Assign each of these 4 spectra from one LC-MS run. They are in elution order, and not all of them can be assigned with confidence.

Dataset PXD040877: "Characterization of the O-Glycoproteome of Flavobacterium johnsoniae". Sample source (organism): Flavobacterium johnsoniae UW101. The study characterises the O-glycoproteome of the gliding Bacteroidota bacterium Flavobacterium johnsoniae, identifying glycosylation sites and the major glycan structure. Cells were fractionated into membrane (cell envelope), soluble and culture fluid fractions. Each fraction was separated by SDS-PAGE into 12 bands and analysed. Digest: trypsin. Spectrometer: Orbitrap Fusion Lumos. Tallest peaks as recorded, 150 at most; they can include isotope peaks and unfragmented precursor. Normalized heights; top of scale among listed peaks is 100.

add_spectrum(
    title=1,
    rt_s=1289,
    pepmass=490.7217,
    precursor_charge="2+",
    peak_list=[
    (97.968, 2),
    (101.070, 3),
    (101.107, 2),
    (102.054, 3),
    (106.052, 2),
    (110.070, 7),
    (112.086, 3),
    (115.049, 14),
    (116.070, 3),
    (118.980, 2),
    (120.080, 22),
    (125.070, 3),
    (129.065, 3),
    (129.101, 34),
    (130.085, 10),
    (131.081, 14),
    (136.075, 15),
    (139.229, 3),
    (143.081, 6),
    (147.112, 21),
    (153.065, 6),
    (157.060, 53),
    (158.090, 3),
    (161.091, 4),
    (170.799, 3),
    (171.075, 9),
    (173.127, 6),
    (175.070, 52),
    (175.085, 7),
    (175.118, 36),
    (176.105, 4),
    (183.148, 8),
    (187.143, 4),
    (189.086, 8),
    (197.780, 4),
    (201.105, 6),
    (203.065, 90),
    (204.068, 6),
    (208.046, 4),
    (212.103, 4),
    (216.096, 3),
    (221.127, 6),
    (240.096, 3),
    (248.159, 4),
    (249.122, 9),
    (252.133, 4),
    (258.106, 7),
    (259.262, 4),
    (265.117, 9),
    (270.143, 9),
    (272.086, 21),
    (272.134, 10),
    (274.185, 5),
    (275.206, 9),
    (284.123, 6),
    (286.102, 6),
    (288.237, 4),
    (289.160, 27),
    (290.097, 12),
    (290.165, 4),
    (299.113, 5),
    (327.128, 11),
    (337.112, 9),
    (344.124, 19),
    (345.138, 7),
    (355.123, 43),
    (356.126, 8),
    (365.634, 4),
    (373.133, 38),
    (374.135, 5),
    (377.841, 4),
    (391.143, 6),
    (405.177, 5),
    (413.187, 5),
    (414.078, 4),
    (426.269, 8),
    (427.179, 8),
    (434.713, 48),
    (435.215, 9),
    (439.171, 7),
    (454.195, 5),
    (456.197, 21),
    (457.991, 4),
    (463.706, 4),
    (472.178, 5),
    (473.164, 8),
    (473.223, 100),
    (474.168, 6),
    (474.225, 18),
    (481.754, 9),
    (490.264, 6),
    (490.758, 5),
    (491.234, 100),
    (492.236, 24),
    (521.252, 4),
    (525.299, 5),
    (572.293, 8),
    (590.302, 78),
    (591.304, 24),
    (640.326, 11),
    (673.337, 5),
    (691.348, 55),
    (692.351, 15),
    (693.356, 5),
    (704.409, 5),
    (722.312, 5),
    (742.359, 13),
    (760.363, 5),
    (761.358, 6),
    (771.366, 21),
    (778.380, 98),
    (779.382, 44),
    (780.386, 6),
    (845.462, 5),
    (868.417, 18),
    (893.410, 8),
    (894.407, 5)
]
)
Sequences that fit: {"SDSTVW[+15.9949]NR": 0.75}
Assignments: 175.12 y1, 289.16 y2, 590.30 y4, 691.35 y5, 778.38 y6, 893.41 y7, 203.07 b2, 290.10 b3, 391.14 b4, 158.09 y1-NH3, 272.13 y2-NH3, 473.22 y3-H2O, 572.29 y4-H2O, 673.34 y5-H2O, 760.36 y6-H2O, 761.36 y6-NH3, 272.09 b3-H2O, 373.13 b4-H2O, 175.07 a2, 112.09 R-NH3 immonium, 204.07 b2 13C, 290.17 y2 13C, 374.14 b4-H2O 13C, 474.23 y3-H2O 13C, 591.30 y4 13C, 692.35 y5 13C, 693.36 y5 13C2, 779.38 y6 13C, 780.39 y6 13C2, 894.41 y7 13C

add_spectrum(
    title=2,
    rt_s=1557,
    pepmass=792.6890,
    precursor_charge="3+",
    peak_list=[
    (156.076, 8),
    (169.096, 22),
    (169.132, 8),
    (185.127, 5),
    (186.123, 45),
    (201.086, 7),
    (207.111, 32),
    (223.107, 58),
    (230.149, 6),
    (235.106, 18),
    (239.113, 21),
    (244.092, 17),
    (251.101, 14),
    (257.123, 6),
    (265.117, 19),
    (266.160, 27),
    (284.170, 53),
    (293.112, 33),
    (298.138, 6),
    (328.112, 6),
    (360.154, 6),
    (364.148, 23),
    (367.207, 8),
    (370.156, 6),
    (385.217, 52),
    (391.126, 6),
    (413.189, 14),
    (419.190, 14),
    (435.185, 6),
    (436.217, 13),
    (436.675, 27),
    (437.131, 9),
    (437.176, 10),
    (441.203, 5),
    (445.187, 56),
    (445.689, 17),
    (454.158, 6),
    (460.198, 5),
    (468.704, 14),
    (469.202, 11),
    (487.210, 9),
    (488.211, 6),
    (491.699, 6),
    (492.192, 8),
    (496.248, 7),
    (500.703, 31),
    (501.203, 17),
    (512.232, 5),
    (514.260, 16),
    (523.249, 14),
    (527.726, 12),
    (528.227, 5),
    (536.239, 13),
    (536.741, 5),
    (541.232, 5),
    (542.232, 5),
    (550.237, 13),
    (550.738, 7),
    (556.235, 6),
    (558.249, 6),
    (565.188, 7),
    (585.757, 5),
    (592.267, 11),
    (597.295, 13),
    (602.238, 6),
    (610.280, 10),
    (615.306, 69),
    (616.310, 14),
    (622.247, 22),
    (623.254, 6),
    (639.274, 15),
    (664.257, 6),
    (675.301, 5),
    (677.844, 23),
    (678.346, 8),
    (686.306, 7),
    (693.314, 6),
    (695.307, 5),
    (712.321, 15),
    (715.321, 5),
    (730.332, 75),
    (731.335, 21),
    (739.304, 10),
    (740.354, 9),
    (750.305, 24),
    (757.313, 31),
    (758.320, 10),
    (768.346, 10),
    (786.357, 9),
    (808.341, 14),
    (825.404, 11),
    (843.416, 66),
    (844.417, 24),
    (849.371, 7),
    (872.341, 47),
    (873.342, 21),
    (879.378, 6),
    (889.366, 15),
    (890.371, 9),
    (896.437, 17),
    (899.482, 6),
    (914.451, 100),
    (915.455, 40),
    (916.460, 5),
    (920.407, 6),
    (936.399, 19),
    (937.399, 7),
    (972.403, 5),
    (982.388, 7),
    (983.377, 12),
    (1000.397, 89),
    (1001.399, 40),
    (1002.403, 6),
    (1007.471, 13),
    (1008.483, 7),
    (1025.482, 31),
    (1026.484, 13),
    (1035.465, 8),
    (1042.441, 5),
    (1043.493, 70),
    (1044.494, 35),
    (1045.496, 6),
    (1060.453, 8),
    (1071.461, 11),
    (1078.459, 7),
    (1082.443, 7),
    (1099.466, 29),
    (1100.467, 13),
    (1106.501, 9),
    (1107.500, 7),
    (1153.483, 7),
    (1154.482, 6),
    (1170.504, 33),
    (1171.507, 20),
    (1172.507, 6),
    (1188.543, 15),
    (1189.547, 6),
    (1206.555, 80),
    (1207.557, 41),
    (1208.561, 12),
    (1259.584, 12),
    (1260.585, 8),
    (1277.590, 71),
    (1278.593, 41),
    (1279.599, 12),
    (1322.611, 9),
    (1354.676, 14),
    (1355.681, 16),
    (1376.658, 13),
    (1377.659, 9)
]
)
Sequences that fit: {"SYK[+57.0215]SSM[+15.9949]DQVAYEALDTETHK": 0.90}
From protein: Lipid/polyisoprenoid-binding YceI-like domain-containing protein (Fjoh_1781, A5FJ05) | Protein positions: 83-102
Assignments: 284.17 y2, 385.22 y3, 514.26 y4, 615.31 y5, 730.33 y6, 843.42 y7, 914.45 y8, 1043.49 y9, 1206.56 y10, 1277.59 y11, 1376.66 y12, 251.10 b2, 436.22 b3, 523.25 b4, 610.28 b5, 757.31 b6, 872.34 b7, 436.68 b7^2, 1000.40 b8, 500.70 b8^2, 1099.47 b9, 550.24 b9^2, 1170.50 b10, 585.76 b10^2, 266.16 y2-H2O, 367.21 y3-H2O, 496.25 y4-H2O, 597.30 y5-H2O, 712.32 y6-H2O, 825.40 y7-H2O, 896.44 y8-H2O, 1025.48 y9-H2O, 1188.54 y10-H2O, 1259.58 y11-H2O, 419.19 b3-NH3, 592.27 b5-H2O, 693.31 b6-CH4SO, 739.30 b6-H2O, 370.16 b6-H2O^2, 808.34 b7-CH4SO, 936.40 b8-CH4SO, 982.39 b8-H2O, 983.38 b8-NH3, 491.70 b8-H2O^2, 492.19 b8-NH3^2, 1035.47 b9-CH4SO, 1082.44 b9-NH3, 541.23 b9-H2O^2, 1106.50 b10-CH4SO, 1153.48 b10-NH3, 223.11 a2, 972.40 a8, 185.13 int(AL), 201.09 int(EA), 207.11 int(AY-CO), 235.11 int(AY), 239.11 int(TH), 244.09 int(DQ), 265.12 int(YE-CO), 293.11 int(YE), 364.15 int(AYE), 391.13 int(M[+15.9949]DQ), 435.19 int(AYEA), 437.13 int(SSM[+15.9949]D), 469.20 int(TETH), 437.18 b7^2 13C, 501.20 b8^2 13C, 550.74 b9^2 13C, 616.31 y5 13C, 731.34 y6 13C, 758.32 b6 13C, 844.42 y7 13C, 873.34 b7 13C, 915.46 y8 13C, 916.46 y8 13C2, 937.40 b8-CH4SO 13C, 1001.40 b8 13C, 1002.40 b8 13C2, 1026.48 y9-H2O 13C, 1044.49 y9 13C, 1045.50 y9 13C2, 1100.47 b9 13C, 1107.50 b10-CH4SO 13C, 1154.48 b10-NH3 13C, 1171.51 b10 13C, 1172.51 b10 13C2, 1189.55 y10-H2O 13C, 1207.56 y10 13C, 1208.56 y10 13C2, 1260.59 y11-H2O 13C, 1278.59 y11 13C, 1279.60 y11 13C2, 1377.66 y12 13C

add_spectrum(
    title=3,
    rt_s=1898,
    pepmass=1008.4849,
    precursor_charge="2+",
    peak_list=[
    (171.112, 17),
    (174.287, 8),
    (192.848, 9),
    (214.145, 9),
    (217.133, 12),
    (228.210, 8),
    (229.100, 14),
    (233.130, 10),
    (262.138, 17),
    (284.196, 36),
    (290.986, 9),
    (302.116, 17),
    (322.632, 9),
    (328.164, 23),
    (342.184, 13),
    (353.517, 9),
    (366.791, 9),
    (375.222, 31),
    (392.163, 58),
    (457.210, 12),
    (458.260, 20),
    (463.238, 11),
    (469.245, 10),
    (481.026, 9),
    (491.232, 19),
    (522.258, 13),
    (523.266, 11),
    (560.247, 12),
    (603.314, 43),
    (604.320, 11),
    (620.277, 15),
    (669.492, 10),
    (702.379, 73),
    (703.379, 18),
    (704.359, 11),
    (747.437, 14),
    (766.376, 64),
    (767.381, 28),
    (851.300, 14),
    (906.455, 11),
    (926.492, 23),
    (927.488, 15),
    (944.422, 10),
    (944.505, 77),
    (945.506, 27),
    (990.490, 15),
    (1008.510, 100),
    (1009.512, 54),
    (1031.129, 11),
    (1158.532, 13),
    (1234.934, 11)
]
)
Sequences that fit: {"VAIVTDVC[+57.0215]HDTTTPMIDK": 0.90}
From protein: Peptidase M42 family protein (Fjoh_2736, A5FGB4) | Protein positions: 235-252
Assignments: 262.14 y2, 375.22 y3, 603.31 y5, 704.36 y6, 906.46 y8, 1158.53 y10, 171.11 b2, 284.20 b3, 342.18 int(PMI), 457.21 int(PMID), 604.32 y5 13C

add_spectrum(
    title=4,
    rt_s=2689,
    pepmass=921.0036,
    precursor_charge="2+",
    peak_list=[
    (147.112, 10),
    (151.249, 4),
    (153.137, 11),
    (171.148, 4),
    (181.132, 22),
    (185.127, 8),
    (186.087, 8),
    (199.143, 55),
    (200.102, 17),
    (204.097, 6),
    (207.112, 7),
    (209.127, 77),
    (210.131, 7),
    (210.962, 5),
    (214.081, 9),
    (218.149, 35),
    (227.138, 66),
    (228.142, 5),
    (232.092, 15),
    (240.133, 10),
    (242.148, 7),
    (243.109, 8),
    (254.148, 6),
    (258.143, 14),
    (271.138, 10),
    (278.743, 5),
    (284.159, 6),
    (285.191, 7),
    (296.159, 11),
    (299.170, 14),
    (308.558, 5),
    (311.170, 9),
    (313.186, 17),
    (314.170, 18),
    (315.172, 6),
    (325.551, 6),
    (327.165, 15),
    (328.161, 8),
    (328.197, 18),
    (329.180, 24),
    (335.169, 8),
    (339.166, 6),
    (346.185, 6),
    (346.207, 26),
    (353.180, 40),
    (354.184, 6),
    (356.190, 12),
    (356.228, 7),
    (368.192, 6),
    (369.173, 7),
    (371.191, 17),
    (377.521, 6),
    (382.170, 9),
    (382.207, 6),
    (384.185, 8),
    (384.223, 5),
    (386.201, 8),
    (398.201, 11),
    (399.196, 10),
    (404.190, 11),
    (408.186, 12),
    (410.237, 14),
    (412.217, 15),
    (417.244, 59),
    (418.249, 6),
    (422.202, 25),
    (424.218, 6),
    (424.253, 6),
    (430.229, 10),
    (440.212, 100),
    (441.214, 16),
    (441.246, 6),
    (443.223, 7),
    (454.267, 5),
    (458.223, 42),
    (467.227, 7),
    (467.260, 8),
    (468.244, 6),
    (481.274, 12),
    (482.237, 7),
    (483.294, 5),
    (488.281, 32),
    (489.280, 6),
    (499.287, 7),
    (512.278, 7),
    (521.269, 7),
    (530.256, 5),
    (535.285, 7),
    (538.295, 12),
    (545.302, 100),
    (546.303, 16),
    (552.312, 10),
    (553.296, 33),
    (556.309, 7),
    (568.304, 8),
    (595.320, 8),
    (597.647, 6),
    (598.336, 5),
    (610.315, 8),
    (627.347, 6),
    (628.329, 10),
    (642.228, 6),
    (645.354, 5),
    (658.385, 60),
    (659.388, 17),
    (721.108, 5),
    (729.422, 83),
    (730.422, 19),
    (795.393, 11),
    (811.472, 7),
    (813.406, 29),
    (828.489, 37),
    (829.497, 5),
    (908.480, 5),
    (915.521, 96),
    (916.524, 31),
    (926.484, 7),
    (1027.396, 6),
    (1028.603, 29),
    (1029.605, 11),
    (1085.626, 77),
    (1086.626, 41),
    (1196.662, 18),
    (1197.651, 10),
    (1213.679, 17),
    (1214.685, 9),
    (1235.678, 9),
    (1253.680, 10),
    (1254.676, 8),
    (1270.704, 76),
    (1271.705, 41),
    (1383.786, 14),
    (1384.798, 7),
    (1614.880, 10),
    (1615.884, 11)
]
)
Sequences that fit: {"[+42.0106]-IASGSLGQGLSVALGAAQAK": 0.85}
From protein: Transketolase domain protein (Fjoh_0048, A5FNX7) | Protein positions: 116-135
Assignments: 147.11 y1, 218.15 y2, 346.21 y3, 417.24 y4, 488.28 y5, 545.30 y6, 658.39 y7, 729.42 y8, 828.49 y9, 915.52 y10, 1028.60 y11, 1085.63 y12, 1213.68 y13, 1270.70 y14, 1383.79 y15, 1614.88 y18, 227.14 b2, 314.17 b3, 371.19 b4, 458.22 b5, 628.33 b7, 813.41 b9, 926.48 b10, 328.20 y3-H2O, 329.18 y3-NH3, 1196.66 y13-NH3, 598.34 y13-H2O^2, 1253.68 y14-NH3, 627.35 y14-NH3^2, 209.13 b2-H2O, 296.16 b3-H2O, 353.18 b4-H2O, 440.21 b5-H2O, 553.30 b6-H2O, 610.32 b7-H2O, 795.39 b9-H2O, 908.48 b10-H2O, 199.14 a2, 430.23 a5, 185.13 int(AL), 186.09 int(GQ), 200.10 int(AQ), 214.08 int(SGS-H2O), 232.09 int(SGS), 240.13 int(GSL-H2O), 242.15 int(ALG), 243.11 int(GQG), 258.14 int(GSL), 271.14 int(AAQ), 299.17 int(LGQ), 313.19 int(ALGA), 328.16 int(GAAQ), 356.19 int(LGQG), 386.20 int(SLGQ), 210.13 b2-H2O 13C, 228.14 b2 13C, 315.17 b3 13C, 354.18 b4-H2O 13C, 418.25 y4 13C, 441.21 b5-H2O 13C, 489.28 y5 13C, 546.30 y6 13C, 659.39 y7 13C, 730.42 y8 13C, 829.50 y9 13C, 916.52 y10 13C, 1029.61 y11 13C, 1086.63 y12 13C, 1214.69 y13 13C, 1254.68 y14-NH3 13C, 1271.71 y14 13C, 1384.80 y15 13C, 1615.88 y18 13C